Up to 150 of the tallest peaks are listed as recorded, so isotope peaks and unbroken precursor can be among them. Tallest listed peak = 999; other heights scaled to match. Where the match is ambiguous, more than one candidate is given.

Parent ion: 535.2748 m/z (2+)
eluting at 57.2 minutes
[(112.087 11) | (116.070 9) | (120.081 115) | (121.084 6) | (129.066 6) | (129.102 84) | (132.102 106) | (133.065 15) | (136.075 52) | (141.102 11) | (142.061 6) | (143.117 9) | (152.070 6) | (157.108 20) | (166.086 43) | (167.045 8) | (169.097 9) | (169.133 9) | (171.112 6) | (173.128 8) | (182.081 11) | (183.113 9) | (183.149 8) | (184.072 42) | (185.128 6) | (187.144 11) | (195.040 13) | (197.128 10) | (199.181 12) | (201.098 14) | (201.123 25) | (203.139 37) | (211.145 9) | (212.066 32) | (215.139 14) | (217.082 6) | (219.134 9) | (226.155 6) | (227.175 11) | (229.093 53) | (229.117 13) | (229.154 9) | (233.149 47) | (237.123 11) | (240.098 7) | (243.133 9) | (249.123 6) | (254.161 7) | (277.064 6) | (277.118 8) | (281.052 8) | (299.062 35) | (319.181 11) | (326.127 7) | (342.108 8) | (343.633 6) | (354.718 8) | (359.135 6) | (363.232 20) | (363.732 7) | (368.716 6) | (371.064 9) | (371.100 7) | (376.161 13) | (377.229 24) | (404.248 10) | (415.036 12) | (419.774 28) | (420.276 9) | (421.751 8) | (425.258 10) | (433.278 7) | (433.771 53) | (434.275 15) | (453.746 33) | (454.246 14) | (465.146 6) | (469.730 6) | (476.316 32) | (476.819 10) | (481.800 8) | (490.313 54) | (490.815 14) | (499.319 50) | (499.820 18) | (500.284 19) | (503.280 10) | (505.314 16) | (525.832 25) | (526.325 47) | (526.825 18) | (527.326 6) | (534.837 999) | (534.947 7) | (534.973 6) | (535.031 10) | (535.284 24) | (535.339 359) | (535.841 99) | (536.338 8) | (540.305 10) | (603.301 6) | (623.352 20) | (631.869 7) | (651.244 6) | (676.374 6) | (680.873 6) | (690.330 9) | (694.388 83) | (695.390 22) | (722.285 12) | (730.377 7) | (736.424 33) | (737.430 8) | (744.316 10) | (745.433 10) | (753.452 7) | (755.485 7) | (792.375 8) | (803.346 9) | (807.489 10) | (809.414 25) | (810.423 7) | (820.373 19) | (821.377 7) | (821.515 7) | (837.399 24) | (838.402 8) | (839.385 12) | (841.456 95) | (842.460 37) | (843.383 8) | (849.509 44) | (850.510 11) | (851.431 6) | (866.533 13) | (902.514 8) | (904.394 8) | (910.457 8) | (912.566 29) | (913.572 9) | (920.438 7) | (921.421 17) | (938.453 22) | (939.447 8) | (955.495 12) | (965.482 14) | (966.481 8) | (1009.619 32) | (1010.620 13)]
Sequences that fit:
* NNFARSFTL [confident, 99%]
Modifications: none; Monoisotopic mass: 1068.5352 Da; Error: -0.2 ppm; Matched intensity: 20%; Cleavages seen: 8 of 8; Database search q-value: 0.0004; Measured neutral mass: 1068.535 Da
Fragment matches:
- 132.102: y(1) +L
- 233.149: y(2) +T
- 623.352: y(5) +RSF
- 694.388: y(6) +A
- 841.456: y(7) +F
- 955.495: y(8) +N
- 229.093: b(2) +NN
- 376.161: b(3) +F
- 603.301: b(5) +AR
- 690.330: b(6) +S
- 837.399: b(7) +F
- 938.453: b(8) +T
- 469.730: b(8) 2+
- 215.139: y(2)-H2O
- 676.374: y(6)-H2O
- 212.066: b(2)-NH3
- 359.135: b(3)-NH3
- 820.373: b(7)-NH3
- 920.438: b(8)-H2O
- 921.421: b(8)-NH3
- 201.098: a(2)
- 910.457: a(8)
- 112.087: imm R-NH3
- 120.081: imm F
- 121.084: imm F iso1
- 695.390: y(6) iso1
- 821.377: b(7)-NH3 iso1
- 838.402: b(7) iso1
- 842.460: y(7) iso1

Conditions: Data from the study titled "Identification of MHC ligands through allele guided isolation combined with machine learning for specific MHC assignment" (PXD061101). Origin (species): Homo sapiens. The study tests how the acetonitrile concentration used to elute MHC class I ligands from C18 cartridges changes which ligands are recovered, including modified peptides and allele-specific ligands. Immunoprecipitated MHC eluates from one cell line lysate were split and eluted with 5%, 20%, 35%, 50% acetonitrile or a sequential mix. The data also support a new MHC class I ligand prediction algorithm. Conditions of this sample: strain: LP-1; material: cell line MHC class I immunopeptides; extract: sequential acetonitrile elution (mix). No protease step here; the peptides were measured undigested. Fragment spectra were generated by HCD and measured on Q Exactive.